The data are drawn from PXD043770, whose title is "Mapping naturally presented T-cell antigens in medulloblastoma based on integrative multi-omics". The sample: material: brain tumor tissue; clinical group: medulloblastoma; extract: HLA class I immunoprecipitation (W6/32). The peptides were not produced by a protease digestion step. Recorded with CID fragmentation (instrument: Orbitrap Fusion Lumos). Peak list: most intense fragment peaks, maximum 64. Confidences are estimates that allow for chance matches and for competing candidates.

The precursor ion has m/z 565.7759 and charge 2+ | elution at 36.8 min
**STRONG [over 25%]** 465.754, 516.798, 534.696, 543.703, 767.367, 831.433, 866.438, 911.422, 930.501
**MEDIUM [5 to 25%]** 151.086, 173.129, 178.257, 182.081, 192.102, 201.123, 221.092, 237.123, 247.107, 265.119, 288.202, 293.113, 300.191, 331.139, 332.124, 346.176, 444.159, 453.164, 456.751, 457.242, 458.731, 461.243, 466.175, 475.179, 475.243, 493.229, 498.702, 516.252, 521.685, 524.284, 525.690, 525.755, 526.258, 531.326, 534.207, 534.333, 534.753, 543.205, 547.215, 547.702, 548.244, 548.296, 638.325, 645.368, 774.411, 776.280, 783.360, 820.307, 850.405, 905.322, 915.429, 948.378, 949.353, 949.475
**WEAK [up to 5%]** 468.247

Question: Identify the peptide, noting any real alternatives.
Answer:
#1 YTVENSRVY (0.99)

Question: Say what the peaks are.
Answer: 866.438 -> y7; 767.367 -> y6; 949.475 -> b8; 638.325 -> y5; 850.405 -> b7; 182.081 -> y1; 265.119 -> b2; 475.243 -> b8^2; 247.107 -> b2-H2O; 237.123 -> a2; 346.176 -> b3-H2O; 524.284 -> y4; 493.229 -> b4
Another precursor seems to contribute: TVVGENGSVLR, charge 2, m/z 565.81; its peaks: 201.123 -> b2; 288.202 -> y2; 300.191 -> b3; 531.326 -> y5; 645.368 -> y6; 774.411 -> y7; 831.433 -> y8; 930.501 -> y9